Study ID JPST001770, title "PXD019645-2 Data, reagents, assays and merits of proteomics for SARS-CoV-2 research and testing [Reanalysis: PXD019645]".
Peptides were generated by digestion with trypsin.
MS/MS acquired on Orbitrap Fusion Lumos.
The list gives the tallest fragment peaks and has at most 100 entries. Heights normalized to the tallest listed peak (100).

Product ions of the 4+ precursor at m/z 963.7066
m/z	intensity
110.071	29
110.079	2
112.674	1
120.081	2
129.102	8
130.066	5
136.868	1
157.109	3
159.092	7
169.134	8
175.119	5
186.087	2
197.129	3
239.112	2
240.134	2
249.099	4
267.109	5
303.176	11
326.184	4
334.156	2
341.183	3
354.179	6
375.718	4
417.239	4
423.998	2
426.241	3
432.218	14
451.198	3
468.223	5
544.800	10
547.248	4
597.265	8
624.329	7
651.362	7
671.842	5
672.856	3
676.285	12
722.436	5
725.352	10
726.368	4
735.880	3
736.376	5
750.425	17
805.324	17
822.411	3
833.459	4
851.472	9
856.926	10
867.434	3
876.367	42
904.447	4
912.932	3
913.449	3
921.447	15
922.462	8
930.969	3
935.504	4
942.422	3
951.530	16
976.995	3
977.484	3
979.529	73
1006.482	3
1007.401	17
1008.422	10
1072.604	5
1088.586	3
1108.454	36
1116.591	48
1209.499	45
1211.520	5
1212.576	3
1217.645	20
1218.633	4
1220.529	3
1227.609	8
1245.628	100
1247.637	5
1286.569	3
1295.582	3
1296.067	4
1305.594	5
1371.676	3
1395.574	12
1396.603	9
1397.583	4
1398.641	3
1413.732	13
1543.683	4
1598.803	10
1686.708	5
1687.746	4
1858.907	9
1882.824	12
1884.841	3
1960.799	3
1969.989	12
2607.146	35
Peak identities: H immonium 110.071, F immonium 120.081, y1-18 157.109, W immonium 159.092, internal PV-28 169.134, y1 175.119, internal GQ 186.087, internal PV 197.129, internal HE-28 239.112, internal HE-18 249.099, internal HE 267.109, y2 303.176, b6^2 326.184, internal FW 334.156, internal PVGS 341.183, internal PAGQ 354.179, b7^2 375.718, b8-18^2 417.239, b8^2 426.241, y3 432.218, y4 547.248, internal PAGQNE 597.265, b6 651.362, b12^2 671.842, y5 676.285, b14^2 735.880, b14^2 M+1 736.376, b7 750.425, y6 805.324, b8-18 833.459, b8 851.472, b16^2 856.926, y7 876.367, b17-17^2 912.932, b17^2 921.447, a9 951.530, b18-17^2 976.995, b9 979.529, y8 1007.401, y9 1108.454, b10 1116.591, y10 1209.499, y21-17^2 1211.520, b11-18 1227.609, b11 1245.628, y23-17^2 1295.582, y11 1395.574, b13 1413.732, b15 1598.803, y14 1686.708, y16 1882.824, b18 1969.989, y23 2607.146
Top hit: RPPNSVVTQHEPAGQNEKPVGSFWTTMAEEDEQR, probability 99%
Chemical formula: C164H251N49O57S | Monoisotopic mass: 3850.7969 Da | Precursor error: +0.1 ppm | Measured neutral mass: 3850.797 Da